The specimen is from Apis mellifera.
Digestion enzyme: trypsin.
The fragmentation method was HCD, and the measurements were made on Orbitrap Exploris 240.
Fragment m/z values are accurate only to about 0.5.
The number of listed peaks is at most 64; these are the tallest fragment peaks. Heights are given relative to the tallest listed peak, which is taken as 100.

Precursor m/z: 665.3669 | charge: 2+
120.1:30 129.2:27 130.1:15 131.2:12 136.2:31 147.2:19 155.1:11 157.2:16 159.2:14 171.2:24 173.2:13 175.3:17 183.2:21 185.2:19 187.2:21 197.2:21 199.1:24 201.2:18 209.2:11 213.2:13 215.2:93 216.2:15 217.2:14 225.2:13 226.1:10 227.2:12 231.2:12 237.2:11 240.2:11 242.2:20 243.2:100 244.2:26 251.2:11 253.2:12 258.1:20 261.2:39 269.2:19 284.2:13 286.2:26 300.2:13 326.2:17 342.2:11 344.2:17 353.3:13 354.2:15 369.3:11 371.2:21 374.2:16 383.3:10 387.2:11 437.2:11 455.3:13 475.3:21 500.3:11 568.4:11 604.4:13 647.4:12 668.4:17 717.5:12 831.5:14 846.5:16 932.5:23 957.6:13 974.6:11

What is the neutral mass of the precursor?
1328.719 Da; that is (m/z − 1.00728) times 2.

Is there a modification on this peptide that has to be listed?
No.

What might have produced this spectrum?
1) IEIQELETINK: very high, 99%

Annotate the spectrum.
y1-H2O+ = 129.2; y1+ = 147.2; a2+ = 215.2; b2-H2O+ = 225.2; b2+ = 243.2; y2+ = 261.2; y3+ = 374.2; y4+ = 475.3; y5+ = 604.4; y6+ = 717.5; y7+ = 846.5; y8+ = 974.6

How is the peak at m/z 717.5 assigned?
The ion y6+ accounts for m/z 717.5: the last 6 residues (LETINK), charge 1+.